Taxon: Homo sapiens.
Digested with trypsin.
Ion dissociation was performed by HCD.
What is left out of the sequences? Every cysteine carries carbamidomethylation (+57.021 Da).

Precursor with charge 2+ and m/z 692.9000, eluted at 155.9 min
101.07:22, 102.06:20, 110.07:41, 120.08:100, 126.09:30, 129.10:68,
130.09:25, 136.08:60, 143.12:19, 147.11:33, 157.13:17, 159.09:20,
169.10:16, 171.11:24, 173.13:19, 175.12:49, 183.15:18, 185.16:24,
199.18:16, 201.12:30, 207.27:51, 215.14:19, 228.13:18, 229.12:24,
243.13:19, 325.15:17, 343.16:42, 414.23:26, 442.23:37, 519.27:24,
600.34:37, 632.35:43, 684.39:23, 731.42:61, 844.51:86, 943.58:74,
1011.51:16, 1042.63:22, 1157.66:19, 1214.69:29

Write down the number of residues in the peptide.
Peptide length = 12 residues.

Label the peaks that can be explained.
175.12 is y1 +R, 519.27 is y4 +TGW, 632.35 is y5 +L, 731.42 is y6 +V, 844.51 is y7 +I, 943.58 is y8 +V, 1042.63 is y9 +V, 1157.66 is y10 +D, 1214.69 is y11 +G, 171.11 is b1 +[Acetyl]-K, 228.13 is b2 +G, 343.16 is b3 +D, 442.23 is b4 +V, 325.15 is b3-H2O, 143.12 is a1, 414.23 is a4, 684.39 is precursor-NH3^2, 215.14 is int LT, 159.09 is immonium W

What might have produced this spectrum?
[Acetyl]-KGDVVIVLTGWR
How sure: 99%
Alternative assignments: none in contention

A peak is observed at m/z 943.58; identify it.
m/z 943.58 represents y8, namely the last 8 residues (VIVLTGWR), charge 1+.